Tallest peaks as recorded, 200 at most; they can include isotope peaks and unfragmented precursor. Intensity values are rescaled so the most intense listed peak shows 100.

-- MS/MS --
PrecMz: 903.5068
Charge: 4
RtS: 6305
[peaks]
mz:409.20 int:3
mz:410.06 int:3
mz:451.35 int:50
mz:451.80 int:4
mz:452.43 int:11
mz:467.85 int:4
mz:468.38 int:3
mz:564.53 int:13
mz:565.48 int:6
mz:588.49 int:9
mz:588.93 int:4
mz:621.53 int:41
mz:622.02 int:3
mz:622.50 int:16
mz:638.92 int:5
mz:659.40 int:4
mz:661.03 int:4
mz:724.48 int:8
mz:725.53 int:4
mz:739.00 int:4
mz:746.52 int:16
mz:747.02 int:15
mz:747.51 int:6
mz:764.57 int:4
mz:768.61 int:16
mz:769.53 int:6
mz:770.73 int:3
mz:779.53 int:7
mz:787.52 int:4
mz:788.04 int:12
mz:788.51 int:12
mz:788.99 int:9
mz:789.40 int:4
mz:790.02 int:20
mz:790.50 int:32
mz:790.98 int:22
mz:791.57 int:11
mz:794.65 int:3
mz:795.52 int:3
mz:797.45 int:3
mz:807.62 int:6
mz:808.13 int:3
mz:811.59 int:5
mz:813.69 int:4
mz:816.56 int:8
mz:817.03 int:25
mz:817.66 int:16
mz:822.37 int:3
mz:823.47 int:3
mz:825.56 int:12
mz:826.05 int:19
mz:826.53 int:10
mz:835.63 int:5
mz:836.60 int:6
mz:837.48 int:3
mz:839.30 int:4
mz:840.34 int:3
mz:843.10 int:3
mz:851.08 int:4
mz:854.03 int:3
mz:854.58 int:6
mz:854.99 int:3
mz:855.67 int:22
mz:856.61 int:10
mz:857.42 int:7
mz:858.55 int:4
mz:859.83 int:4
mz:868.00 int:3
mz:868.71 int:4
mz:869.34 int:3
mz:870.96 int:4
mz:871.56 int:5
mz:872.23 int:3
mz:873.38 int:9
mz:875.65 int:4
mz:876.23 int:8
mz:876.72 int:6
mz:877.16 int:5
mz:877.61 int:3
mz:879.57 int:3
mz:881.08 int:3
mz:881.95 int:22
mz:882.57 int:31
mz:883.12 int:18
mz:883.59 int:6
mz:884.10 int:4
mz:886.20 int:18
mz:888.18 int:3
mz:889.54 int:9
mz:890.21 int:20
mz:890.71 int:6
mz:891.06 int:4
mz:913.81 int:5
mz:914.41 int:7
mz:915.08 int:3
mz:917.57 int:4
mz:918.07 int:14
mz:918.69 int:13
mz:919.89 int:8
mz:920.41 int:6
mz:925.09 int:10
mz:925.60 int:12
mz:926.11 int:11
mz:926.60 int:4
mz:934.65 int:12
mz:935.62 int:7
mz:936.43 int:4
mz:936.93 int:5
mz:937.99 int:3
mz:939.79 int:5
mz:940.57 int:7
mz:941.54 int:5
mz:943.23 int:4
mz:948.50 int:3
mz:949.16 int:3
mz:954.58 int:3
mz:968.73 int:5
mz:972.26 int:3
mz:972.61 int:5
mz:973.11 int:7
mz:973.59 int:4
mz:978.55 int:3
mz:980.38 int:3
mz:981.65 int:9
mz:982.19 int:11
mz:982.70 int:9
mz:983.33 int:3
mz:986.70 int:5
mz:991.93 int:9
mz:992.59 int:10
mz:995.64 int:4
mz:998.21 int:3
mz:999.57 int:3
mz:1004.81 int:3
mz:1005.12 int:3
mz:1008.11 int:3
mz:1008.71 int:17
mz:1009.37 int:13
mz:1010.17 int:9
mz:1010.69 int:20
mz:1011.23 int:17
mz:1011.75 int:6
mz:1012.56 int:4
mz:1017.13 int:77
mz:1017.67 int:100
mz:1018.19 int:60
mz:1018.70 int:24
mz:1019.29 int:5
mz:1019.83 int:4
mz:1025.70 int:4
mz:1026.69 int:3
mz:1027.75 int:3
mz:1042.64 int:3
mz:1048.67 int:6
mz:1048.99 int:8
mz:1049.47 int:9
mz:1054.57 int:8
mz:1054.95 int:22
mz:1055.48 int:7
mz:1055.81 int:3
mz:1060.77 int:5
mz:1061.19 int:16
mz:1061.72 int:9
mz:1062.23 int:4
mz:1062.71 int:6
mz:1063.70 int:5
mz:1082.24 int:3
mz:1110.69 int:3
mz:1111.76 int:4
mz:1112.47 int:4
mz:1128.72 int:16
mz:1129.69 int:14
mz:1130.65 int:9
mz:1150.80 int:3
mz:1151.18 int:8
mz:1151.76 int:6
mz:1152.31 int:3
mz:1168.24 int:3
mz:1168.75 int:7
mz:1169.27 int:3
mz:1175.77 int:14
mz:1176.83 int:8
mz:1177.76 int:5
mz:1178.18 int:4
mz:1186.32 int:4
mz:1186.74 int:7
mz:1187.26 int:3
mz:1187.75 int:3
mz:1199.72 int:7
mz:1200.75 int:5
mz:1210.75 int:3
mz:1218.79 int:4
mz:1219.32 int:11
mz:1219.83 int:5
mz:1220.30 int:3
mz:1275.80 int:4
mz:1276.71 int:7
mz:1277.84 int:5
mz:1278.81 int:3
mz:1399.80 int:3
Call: [TMTpro]-GGPFTAVQITNTTGLAQAPGLASQGISFGIK[TMTpro]
Match probability: 0.99
Modified residues: a TMTpro tag on the N-terminus and a TMTpro tag on K31; Molecular formula: C150[13C]14H266N38[15N]4O48; Bonds covered: 15 of 30; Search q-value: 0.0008; Observed mass: 3609.998 Da; Order not fixed by the main ion series: G1-T5, Q8-I9, N11-L15, Q17-A18, P19-Q24
Annotation:
451.35: y1
564.53: y2
565.48: y2 M+1
621.53: y3
746.52: b5-18 or b12^2
764.57: b5
768.61: y4
769.53: y4 M+1
825.56: y14^2 or b14^2
835.63: b6
855.67: y5
856.61: y5 M+1
889.54: y15^2
925.09: y16^2
934.65: b7
935.62: b7 M+1
968.73: y6
981.65: y17^2 or b17^2
1017.13: b18^2
1025.70: y7
1175.77: b9
1176.83: b9 M+1
1276.71: b10
1277.84: b10 M+1

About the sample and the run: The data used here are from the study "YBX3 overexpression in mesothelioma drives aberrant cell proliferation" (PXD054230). The sample analysed here came from Homo sapiens. OOPS (AGPC phase partition) interfaces and inputs solubilised in RapiGest, reduced, alkylated, trypsin digested, TMTpro labelled, high-pH reverse-phase fractionated; nano-LC C18 on Orbitrap Eclipse, DDA with TMT MS2/MS3. Recorded for this sample: material: cultured cells; extract: OOPS interface (RNA-bound proteins); mixed conditions: mesothelioma patient-derived cell lines 7T, 8T, 13T and healthy primary control cells. The protein sample was treated with trypsin for digestion. Fragmentation method: CID. MS2 resolution: low (0.5 m/z tolerance).